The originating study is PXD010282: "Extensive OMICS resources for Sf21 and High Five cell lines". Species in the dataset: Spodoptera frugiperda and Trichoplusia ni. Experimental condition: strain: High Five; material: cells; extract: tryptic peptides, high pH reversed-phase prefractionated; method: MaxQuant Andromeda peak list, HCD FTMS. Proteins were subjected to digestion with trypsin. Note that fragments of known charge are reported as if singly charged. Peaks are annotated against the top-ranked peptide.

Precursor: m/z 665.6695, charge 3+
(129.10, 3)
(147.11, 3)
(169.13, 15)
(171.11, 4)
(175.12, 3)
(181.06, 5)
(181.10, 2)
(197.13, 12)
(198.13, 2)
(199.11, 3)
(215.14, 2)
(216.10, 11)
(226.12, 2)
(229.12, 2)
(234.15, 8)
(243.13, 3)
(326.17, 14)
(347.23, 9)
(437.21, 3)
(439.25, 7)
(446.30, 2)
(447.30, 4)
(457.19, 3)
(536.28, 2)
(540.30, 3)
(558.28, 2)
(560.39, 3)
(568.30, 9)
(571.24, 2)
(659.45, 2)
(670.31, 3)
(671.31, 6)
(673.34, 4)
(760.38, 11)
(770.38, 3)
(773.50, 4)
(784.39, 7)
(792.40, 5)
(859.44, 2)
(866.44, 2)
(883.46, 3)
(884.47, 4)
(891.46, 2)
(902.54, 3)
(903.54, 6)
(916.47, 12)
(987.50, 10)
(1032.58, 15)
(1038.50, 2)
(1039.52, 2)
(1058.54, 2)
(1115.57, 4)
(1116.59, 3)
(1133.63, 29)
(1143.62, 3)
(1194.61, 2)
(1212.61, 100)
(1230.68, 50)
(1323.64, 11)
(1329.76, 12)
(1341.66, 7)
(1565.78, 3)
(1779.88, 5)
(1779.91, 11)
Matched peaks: 175.12 is y1 +R | 437.21 is y3 +FD | 536.28 is y4 +V | 673.34 is y5 +H | 760.38 is y6 +S | 859.44 is y7 +V | 916.47 is y8 +G | 987.50 is y9 +A | 1058.54 is y10 +A | 1115.57 is y11 +G | 558.28 is y11++ | 1212.61 is y12 +P | 1341.66 is y13 +E | 792.40 is y15++ +EL | 1779.91 is y17 +PV | 216.10 is b2 +SQ | 1194.61 is y12-H2O | 1323.64 is y13-H2O | 1565.78 is y15-H2O | 169.13 is int. PV-CO | 197.13 is int. PV | 215.14 is int. EL-CO | 226.12 is int. QP | 229.12 is int. VE | 243.13 is int. EL | 326.17 is int. PVE | 439.25 is int. PVEL | 568.30 is int. PVELE | 198.13 is int. PV isotope
Sequence: SQPVELEPGAAGVSHVFDR
How sure: confident, 99%
Modified residues: none
Theoretical neutral mass: 1993.9858 Da
Error: +0.5 ppm
Explained intensity: 56%
Cleavages seen: 14 of 18
Source protein: Protein son of sevenless (LOC113502709, A0A7E5WIJ9)
Protein positions: 779-797
Species: Trichoplusia ni
Measured neutral mass: 1993.987 Da
Order taken from the database: S1-Q2, P3-V4, E5-L6, F17-D18